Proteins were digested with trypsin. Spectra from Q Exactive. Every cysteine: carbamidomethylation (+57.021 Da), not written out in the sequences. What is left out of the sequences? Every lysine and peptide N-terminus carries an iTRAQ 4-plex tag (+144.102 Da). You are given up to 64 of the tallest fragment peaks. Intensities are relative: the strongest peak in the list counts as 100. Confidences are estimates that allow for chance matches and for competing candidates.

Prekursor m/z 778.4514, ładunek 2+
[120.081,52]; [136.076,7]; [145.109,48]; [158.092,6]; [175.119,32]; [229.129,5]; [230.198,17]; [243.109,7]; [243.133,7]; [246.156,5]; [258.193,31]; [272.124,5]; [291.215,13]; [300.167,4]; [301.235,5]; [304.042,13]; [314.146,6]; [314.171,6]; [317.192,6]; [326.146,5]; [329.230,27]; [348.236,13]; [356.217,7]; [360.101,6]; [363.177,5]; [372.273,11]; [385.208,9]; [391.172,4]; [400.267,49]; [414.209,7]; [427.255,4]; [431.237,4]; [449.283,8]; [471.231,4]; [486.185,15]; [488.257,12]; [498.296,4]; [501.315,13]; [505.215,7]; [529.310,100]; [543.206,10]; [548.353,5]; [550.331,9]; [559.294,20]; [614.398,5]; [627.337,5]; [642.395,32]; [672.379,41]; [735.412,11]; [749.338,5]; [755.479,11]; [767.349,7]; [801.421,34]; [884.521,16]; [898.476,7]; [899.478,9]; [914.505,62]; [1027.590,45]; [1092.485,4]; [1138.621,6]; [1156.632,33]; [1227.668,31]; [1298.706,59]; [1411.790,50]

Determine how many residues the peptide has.
Its length is 14 residues.

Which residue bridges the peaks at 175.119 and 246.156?
It works out to 71.037, which fits alanine (A) (residue mass 71.037).

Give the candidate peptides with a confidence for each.
  LAAEILELAGNAAR (0.99)

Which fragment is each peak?
* 175.119 = y1
* 246.156 = y2
* 317.192 = y3
* 431.237 = y4
* 488.257 = y5
* 559.294 = y6
* 672.379 = y7
* 801.421 = y8
* 914.505 = y9
* 1027.590 = y10
* 1156.632 = y11
* 1227.668 = y12
* 1298.706 = y13
* 258.193 = b1
* 329.230 = b2
* 400.267 = b3
* 529.310 = b4
* 642.395 = b5
* 755.479 = b6
* 884.521 = b7
* 158.092 = y1-NH3
* 229.129 = y2-NH3
* 300.167 = y3-NH3
* 414.209 = y4-NH3
* 471.231 = y5-NH3
* 1138.621 = y11-H2O
* 230.198 = a1
* 301.235 = a2
* 372.273 = a3
* 501.315 = a4
* 614.398 = a5
* 243.109 = internal AGN
* 243.133 = internal EI
* 272.124 = internal AAE
* 314.146 = internal AGNA
* 314.171 = internal AEI
* 356.217 = internal EIL
* 385.208 = internal AAEI
* 427.255 = internal AEIL
* 145.109 = tag ion